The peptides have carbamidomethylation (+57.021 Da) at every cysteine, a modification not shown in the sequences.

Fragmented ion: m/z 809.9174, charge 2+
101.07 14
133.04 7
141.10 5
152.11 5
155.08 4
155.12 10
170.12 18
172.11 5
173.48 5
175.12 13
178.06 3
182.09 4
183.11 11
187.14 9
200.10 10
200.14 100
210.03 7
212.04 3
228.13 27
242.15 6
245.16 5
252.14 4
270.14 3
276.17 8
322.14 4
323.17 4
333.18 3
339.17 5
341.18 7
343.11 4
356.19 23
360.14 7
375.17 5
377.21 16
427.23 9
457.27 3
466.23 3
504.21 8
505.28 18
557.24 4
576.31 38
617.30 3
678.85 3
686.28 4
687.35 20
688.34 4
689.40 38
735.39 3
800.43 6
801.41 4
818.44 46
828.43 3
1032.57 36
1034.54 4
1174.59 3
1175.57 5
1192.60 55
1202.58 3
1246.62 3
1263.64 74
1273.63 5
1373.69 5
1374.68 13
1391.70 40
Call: NIQACK[+86.0368]ELAQTTR (confidence 0.90)
Modified residues: hydroxyisobutyrylation on K6; Elemental formula: C66H115N21O24S; Theoretical neutral mass: 1617.8145 Da; Precursor error: +3.6 ppm; Share of listed intensity explained: 81%; Cleavages seen: 11 of 12; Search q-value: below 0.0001; Precursor neutral mass: 1617.820 Da
Peak identities: {"imm Q": 101.07, "imm C(cam)": 133.04, "QA-CO internal": 172.11, "y1+": 175.12, "QA internal": 200.10, "a2+": 200.14, "b2+": 228.13, "IQ internal": 242.15, "y2+": 276.17, "b3-NH3+": 339.17, "b3+": 356.19, "QAC internal": 360.14, "CK[+86.0368] internal": 375.17, "y3+": 377.21, "b4+": 427.23, "K[+86.0368]EL internal": 457.27, "CK[+86.0368]E internal": 504.21, "y4+": 505.28, "y5+": 576.31, "CK[+86.0368]EL internal": 617.30, "y11-H2O++": 687.35, "y6+": 689.40, "y7-H2O+": 800.43, "y7+": 818.44, "y8+": 1032.57, "y9-H2O+": 1174.59, "y9-NH3+": 1175.57, "y9+": 1192.60, "y10-NH3+": 1246.62, "y10+": 1263.64, "y11-H2O+": 1373.69, "y11-NH3+": 1374.68, "y11+": 1391.70}

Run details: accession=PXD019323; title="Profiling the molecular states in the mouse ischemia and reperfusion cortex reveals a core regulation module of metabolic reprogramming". The biological source of the sample is Mus musculus. For digestion, trypsin was used. Precursors were fragmented using HCD; instrument: Q Exactive Plus.